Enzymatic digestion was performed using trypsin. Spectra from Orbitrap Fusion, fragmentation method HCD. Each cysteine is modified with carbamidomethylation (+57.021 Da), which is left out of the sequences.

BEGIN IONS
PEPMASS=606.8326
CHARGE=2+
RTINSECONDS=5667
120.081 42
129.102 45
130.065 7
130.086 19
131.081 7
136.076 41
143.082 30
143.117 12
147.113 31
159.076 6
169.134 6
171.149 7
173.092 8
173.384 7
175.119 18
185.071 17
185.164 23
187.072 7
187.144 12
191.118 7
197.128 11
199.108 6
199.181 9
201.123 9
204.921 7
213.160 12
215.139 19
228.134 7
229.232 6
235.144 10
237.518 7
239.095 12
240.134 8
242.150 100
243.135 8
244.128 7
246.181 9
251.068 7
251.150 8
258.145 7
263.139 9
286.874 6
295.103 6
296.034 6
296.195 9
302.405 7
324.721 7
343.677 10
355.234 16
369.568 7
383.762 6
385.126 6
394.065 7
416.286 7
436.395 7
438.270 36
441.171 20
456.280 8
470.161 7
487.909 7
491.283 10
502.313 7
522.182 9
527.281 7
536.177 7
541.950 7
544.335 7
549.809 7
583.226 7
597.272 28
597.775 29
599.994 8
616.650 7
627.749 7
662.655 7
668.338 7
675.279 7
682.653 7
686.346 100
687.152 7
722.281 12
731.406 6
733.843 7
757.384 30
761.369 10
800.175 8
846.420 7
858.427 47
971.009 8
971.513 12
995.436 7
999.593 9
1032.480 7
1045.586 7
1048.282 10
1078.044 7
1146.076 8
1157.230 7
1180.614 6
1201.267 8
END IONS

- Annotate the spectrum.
  y1 147.113
y2 246.181
y7 686.346
y7^2 343.677
y8 757.384
y9 858.427
y10 971.513
b1 143.082
b2 242.150
b3 355.234
b4 456.280
y1-H2O 129.102
y1-NH3 130.086
y7-H2O 668.338
y11-NH3^2 527.281
b4-H2O 438.270
internal PGGND 441.171

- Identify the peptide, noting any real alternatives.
  (+43.01)-VVITAPGGNDVK
Certainty: 90%